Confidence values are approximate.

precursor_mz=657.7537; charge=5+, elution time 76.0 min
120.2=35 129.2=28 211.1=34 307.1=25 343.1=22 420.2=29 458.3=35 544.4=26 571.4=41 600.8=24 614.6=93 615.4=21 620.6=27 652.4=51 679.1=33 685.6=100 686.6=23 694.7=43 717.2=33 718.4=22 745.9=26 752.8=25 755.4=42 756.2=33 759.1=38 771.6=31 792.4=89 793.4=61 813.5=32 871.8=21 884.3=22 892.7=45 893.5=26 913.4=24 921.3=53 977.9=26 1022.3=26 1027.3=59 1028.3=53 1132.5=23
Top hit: TKAALEAAGLPVLHTETHIVPLMVGDAELC(cam)K [90%]
Modified residues: carbamidomethylation on C30
Error: +0.4 ppm
Explained intensity: 39%
Observed mass: 3283.732 Da
Stretches of unproven order: T1-A7, A8-G9, L10-H18, P21-L22, M23-V24, G25-D26, A27-E28, C30-K31
Peak labels: 129.2 -> y1-H2O, 307.1 -> y2, 343.1 -> b7++, 420.2 -> y3, 614.6 -> b6 or b18+++, 620.6 -> y5, 652.4 -> b19+++, 792.4 -> y7, 813.5 -> b9, 921.3 -> b18++, 977.9 -> b19++, 1022.3 -> y9, 1027.3 -> b20++, 1132.5 -> b22++

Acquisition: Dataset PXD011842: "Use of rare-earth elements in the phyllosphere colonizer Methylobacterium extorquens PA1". The sample was prepared from Methylorubrum extorquens PA1. Conditions of this sample: strain: PA1; material: bacterial cells. The digest was prepared with trypsin. Tandem mass spectra were obtained on Orbitrap Fusion by means of HCD fragmentation. MS2 resolution: low (0.5 m/z tolerance).